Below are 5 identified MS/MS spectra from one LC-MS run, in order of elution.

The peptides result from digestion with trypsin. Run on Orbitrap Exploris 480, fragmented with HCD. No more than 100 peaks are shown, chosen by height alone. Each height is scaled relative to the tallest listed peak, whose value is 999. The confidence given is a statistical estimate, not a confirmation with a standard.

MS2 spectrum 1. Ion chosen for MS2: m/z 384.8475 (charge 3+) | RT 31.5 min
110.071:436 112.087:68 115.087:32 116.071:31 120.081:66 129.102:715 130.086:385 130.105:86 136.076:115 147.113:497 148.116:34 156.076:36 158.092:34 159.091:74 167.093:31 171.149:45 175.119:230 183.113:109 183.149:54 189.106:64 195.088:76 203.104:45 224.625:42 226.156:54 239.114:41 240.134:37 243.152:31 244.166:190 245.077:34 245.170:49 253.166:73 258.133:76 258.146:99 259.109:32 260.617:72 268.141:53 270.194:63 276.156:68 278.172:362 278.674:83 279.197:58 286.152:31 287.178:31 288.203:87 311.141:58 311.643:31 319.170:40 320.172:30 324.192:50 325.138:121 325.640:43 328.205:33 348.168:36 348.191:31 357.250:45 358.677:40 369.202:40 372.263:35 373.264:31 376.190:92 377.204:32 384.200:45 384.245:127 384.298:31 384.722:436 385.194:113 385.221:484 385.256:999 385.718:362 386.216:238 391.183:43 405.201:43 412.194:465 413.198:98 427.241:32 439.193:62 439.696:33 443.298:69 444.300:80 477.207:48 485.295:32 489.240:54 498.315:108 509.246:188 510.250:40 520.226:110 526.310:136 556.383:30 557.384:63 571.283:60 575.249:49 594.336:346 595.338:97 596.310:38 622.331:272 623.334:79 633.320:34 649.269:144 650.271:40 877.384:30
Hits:
1. (-17.03)-QRHDELDEK (0.99)
Chemical formula: C47H73N15O19
Calculated monoisotopic mass: 1151.5207 Da
Error: -0.0 ppm
Backbone bonds with an ion: 7 of 8
Observed mass: 1151.521 Da
Order taken from the database: Q1-R2
Peak labels: 110.071 [imm. H] | 112.087 [imm. R-NH3] | 129.102 [y1-H2O] | 130.086 [y1-NH3] | 130.105 [y1-H2O isotope] | 147.113 [y1] | 148.116 [y1 isotope] | 203.104 [b3^2+] | 258.146 [y2-H2O] | 260.617 [b4^2+] | 268.141 [b2] | 276.156 [y2] | 325.138 [b5^2+] | 325.640 [b5^2+ isotope] | 377.204 [a3] | 391.183 [y3] | 405.201 [b3] | 439.193 [b7^2+] | 439.696 [b7^2+ isotope] | 520.226 [b4] | 649.269 [b5] | 650.271 [b5 isotope] | 877.384 [b7]

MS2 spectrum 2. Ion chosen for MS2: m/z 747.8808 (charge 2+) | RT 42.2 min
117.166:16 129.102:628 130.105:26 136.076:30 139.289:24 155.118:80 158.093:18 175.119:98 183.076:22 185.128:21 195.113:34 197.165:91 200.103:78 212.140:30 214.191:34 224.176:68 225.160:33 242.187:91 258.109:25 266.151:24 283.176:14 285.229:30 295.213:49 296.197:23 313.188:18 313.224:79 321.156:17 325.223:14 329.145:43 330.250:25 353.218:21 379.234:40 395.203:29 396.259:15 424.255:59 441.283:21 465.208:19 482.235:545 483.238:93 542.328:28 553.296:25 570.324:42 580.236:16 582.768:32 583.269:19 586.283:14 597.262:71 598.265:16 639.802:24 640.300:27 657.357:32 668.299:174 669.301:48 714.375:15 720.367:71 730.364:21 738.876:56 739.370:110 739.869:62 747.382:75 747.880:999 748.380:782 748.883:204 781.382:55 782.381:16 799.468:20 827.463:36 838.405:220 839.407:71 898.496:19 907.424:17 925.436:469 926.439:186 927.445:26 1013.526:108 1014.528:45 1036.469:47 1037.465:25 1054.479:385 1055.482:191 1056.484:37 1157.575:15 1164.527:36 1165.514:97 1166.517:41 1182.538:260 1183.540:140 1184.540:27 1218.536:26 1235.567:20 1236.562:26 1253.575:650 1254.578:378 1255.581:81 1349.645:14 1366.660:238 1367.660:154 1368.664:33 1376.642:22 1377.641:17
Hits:
1. KLAQESGIADSGYR (0.99)
Chemical formula: C63H103N19O23
Calculated monoisotopic mass: 1493.7474 Da
Error: -0.2 ppm
Backbone bonds with an ion: 13 of 13
Observed mass: 1493.747 Da
Order taken from the database: none
Peak labels: 136.076 [imm. Y] | 158.093 [y1-NH3] | 175.119 [y1] | 185.128 [int(LA)] | 200.103 [int(AQ)] | 214.191 [a2] | 224.176 [b2-H2O] | 225.160 [b2-NH3] | 242.187 [b2] | 258.109 [int(QE)] | 285.229 [a3] | 295.213 [b3-H2O] | 296.197 [b3-NH3] | 313.188 [int(LAQ)] | 313.224 [b3] | 321.156 [y2-NH3] | 329.145 [int(AQE)] | 395.203 [y3] | 424.255 [b4-NH3] | 441.283 [b4] | 465.208 [y4-NH3] | 482.235 [y4] | 483.238 [y4 isotope] | 542.328 [a5] | 553.296 [b5-NH3] | 570.324 [b5] | 580.236 [y5-NH3] | 582.768 [y11-H2O^2+] | 583.269 [y11-H2O^2+ isotope] | 597.262 [y5] | 598.265 [y5 isotope] | 657.357 [b6] | 668.299 [y6] | 669.301 [y6 isotope] | 714.375 [b7] | 738.876 [parent-H2O^2+] | 739.370 [parent-NH3^2+] | 739.869 [parent-NH3^2+ isotope] | 747.880 [parent^2+] | 748.380 [parent^2+ isotope] | 748.883 [parent^2+ 2nd isotope] | 781.382 [y7] | 782.381 [y7 isotope] | 799.468 [a8] | 827.463 [b8] | 838.405 [y8] | 839.407 [y8 isotope] | 898.496 [b9] | 907.424 [y9-H2O] | 925.436 [y9] | 926.439 [y9 isotope] | 927.445 [y9 2nd isotope] | 1013.526 [b10] | 1014.528 [b10 isotope] | 1036.469 [y10-H2O] | 1037.465 [y10-H2O isotope] | 1054.479 [y10] | 1055.482 [y10 isotope] | 1056.484 [y10 2nd isotope] | 1157.575 [b12] | 1164.527 [y11-H2O] | 1165.514 [y11-NH3] | 1166.517 [y11-NH3 isotope] | 1182.538 [y11] | 1183.540 [y11 isotope] | 1184.540 [y11 2nd isotope] | 1235.567 [y12-H2O] | 1236.562 [y12-H2O isotope] | 1253.575 [y12] | 1254.578 [y12 isotope] | 1255.581 [y12 2nd isotope] | 1366.660 [y13] | 1367.660 [y13 isotope] | 1368.664 [y13 2nd isotope]

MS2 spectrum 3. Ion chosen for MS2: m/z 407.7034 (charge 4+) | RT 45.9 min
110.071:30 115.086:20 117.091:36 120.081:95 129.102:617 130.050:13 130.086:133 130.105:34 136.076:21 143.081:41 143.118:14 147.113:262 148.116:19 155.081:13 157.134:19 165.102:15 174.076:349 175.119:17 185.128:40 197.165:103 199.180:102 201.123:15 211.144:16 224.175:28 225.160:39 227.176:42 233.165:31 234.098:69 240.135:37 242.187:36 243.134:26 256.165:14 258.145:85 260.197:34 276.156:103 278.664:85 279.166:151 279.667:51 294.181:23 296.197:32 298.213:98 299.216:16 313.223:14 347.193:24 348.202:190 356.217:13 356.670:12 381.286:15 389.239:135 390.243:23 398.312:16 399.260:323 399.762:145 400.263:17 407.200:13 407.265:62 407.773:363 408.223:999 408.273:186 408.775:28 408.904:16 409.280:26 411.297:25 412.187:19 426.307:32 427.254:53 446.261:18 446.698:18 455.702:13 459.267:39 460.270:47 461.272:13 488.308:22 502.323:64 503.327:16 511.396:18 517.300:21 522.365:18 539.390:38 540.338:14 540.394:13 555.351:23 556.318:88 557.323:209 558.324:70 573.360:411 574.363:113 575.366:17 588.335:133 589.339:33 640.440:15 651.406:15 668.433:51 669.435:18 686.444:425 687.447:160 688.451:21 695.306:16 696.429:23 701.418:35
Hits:
1. FC(+57.02)HIHQSTEDLIK (0.90)
Chemical formula: C71H110N20O22S
Calculated monoisotopic mass: 1626.7824 Da
Error: +1.3 ppm
Backbone bonds with an ion: 6 of 12
Observed mass: 1626.784 Da
Order taken from the database: F1-H5, T8-E9, D10-L11
Peak labels: 110.071 [imm. H] | 120.081 [imm. F] | 129.102 [y1-H2O] | 130.086 [y1-NH3] | 130.105 [y1-H2O isotope] | 147.113 [y1] | 148.116 [y1 isotope] | 242.187 [y2-H2O] | 260.197 [y2] | 412.187 [b6^2+] | 446.698 [b7-H2O^2+] | 455.702 [b7^2+] | 488.308 [y4] | 695.306 [b5]

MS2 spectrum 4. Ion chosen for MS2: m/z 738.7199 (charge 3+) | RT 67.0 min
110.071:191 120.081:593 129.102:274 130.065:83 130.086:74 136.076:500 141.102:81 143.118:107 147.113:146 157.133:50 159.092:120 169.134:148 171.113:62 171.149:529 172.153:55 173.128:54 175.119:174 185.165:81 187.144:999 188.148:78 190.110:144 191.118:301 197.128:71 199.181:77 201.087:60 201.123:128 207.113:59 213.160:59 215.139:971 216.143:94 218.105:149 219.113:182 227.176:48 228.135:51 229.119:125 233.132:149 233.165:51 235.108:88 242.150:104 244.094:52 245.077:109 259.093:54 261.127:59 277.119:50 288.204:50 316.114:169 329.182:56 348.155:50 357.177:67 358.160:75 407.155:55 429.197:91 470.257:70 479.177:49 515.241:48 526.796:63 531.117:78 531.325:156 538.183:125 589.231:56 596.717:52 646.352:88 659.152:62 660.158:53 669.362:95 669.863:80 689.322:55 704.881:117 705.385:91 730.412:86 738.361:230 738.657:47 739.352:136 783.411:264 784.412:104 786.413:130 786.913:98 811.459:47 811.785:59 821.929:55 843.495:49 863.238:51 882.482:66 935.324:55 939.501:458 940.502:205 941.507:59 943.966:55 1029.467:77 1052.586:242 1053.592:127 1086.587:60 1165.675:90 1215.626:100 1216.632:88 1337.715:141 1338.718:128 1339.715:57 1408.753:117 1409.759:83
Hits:
1. TILDEAYAGDIIGVHDSGVLR (0.99)
Chemical formula: C97H156N26O33
Calculated monoisotopic mass: 2213.1328 Da
Error: +2.3 ppm
Backbone bonds with an ion: 15 of 20
Observed mass: 2213.138 Da
Order taken from the database: T1-I2, D4-E5, G9-D10, S17-V19
Peak labels: 110.071 [imm. H] | 136.076 [imm. Y] | 143.118 [int(IG-CO)] | 171.113 [int(IG)] | 175.119 [y1] | 185.165 [int(VL-CO)] | 187.144 [a2] | 188.148 [a2 isotope] | 197.128 [b2-H2O] | 199.181 [int(IL-CO)] | 201.087 [int(EA)] | 201.123 [int(LD-CO)] | 207.113 [int(AY-CO)] | 213.160 [int(VL)] | 215.139 [b2] | 216.143 [b2 isotope] | 227.176 [int(IL)] | 229.119 [int(LD)] | 235.108 [int(AY)] | 244.094 [int(AGD)] | 245.077 [int(DE)] | 288.204 [y2] | 316.114 [int(DEA)] | 357.177 [int(AGDI)] | 358.160 [int(LDE)] | 407.155 [int(YAGD)] | 429.197 [int(LDEA)] | 470.257 [y9^2+] | 479.177 [int(DEAY)] | 526.796 [y10^2+] | 531.325 [y5] | 646.352 [y6] | 669.362 [y13^2+] | 669.863 [y13^2+ isotope] | 704.881 [y14^2+] | 705.385 [y14^2+ isotope] | 783.411 [y7] | 784.412 [y7 isotope] | 786.413 [y15^2+] | 786.913 [y15^2+ isotope] | 821.929 [y16^2+] | 882.482 [y8] | 939.501 [y9] | 940.502 [y9 isotope] | 941.507 [y9 2nd isotope] | 943.966 [y18^2+] | 1052.586 [y10] | 1053.592 [y10 isotope] | 1165.675 [y11] | 1337.715 [y13] | 1338.718 [y13 isotope] | 1339.715 [y13 2nd isotope] | 1408.753 [y14] | 1409.759 [y14 isotope]

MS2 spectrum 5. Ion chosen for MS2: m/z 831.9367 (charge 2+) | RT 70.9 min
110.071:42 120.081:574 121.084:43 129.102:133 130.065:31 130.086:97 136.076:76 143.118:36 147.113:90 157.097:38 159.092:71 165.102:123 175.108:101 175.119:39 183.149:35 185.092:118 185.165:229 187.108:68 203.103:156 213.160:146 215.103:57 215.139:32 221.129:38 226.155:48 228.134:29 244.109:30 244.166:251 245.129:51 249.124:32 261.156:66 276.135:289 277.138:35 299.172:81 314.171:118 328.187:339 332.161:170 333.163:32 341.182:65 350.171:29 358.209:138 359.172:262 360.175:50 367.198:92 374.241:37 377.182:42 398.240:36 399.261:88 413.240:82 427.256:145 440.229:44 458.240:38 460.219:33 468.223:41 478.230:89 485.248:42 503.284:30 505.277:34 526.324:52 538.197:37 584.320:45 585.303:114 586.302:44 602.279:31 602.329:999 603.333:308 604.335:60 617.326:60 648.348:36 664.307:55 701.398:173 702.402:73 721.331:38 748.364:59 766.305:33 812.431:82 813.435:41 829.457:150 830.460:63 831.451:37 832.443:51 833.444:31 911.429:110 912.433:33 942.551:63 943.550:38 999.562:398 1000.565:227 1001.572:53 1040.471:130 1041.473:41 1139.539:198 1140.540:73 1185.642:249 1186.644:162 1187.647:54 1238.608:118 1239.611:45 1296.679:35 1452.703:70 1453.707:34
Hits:
1. TTFQWGIQVPFNPK (0.99)
Chemical formula: C80H115N19O20
Calculated monoisotopic mass: 1661.8566 Da
Error: +1.4 ppm
Backbone bonds with an ion: 12 of 13
Observed mass: 1661.859 Da
Order taken from the database: none
Peak labels: 120.081 [imm. F] | 121.084 [imm. F isotope] | 129.102 [y1-H2O] | 130.086 [y1-NH3] | 147.113 [y1] | 159.092 [imm. W] | 175.108 [a2] | 185.092 [b2-H2O] | 203.103 [b2] | 221.129 [int(TF-CO)] | 226.155 [y2-H2O] | 228.134 [int(QV)] | 244.109 [int(WG)] | 244.166 [y2] | 245.129 [int(PF)] | 249.124 [int(TF)] | 276.135 [int(FQ)] | 277.138 [int(FQ) isotope] | 299.172 [int(GIQ)] | 332.161 [b3-H2O] | 333.163 [b3-H2O isotope] | 341.182 [y3-NH3] | 350.171 [b3] | 358.209 [y3] | 359.172 [int(PFN)] | 360.175 [int(PFN) isotope] | 377.182 [int(TFQ)] | 398.240 [int(GIQV)] | 458.240 [int(VPFN)] | 460.219 [b4-H2O] | 478.230 [b4] | 485.248 [int(QWGI)] | 505.277 [y4] | 585.303 [y5-NH3] | 586.302 [y5-NH3 isotope] | 602.329 [y5] | 603.333 [y5 isotope] | 604.335 [y5 2nd isotope] | 664.307 [b5] | 701.398 [y6] | 702.402 [y6 isotope] | 721.331 [b6] | 812.431 [y7-NH3] | 813.435 [y7-NH3 isotope] | 829.457 [y7] | 830.460 [y7 isotope] | 999.562 [y9] | 1000.565 [y9 isotope] | 1001.572 [y9 2nd isotope] | 1185.642 [y10] | 1186.644 [y10 isotope] | 1187.647 [y10 2nd isotope] | 1296.679 [y11-NH3]